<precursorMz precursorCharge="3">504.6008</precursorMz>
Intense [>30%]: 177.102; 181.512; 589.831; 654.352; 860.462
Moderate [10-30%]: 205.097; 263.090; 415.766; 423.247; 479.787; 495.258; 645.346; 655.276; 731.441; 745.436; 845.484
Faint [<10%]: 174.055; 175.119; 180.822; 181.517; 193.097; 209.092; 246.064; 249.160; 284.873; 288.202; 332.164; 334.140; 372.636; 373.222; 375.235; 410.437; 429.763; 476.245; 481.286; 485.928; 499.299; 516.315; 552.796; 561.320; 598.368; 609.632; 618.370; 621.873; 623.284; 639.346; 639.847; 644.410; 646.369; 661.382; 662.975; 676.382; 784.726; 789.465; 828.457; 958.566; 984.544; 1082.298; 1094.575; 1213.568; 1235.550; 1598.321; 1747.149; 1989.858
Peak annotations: 654.35 -> y11++, 177.10 -> a2, 589.83 -> y10++, 205.10 -> b2, 645.35 -> y11-H2O++, 845.48 -> y7, 423.25 -> y7++, 479.79 -> y8++, 731.44 -> y6, 175.12 -> y1, 561.32 -> y9++, 516.32 -> y4, 828.46 -> y7-NH3, 958.57 -> y8, 334.14 -> b3, 644.41 -> y5, 288.20 -> y2
First choice: GFEGYLNSKDILR
Probability correct: 99%
Other candidates: none
Modifications: none
Molecular formula: C68H106N18O21
Precursor mass error: +1.7 ppm
Explained intensity: 55%
Bonds covered: 10 of 12
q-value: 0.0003
Protein: Chromatin modification-related protein MEAF6 (CHLRE_06g291200v5, A8J2I9)

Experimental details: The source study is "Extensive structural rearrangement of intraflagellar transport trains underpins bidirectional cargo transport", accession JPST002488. The sample originates from Chlamydomonas reinhardtii. Digestion of the proteins employed trypsin. Run on Orbitrap Eclipse.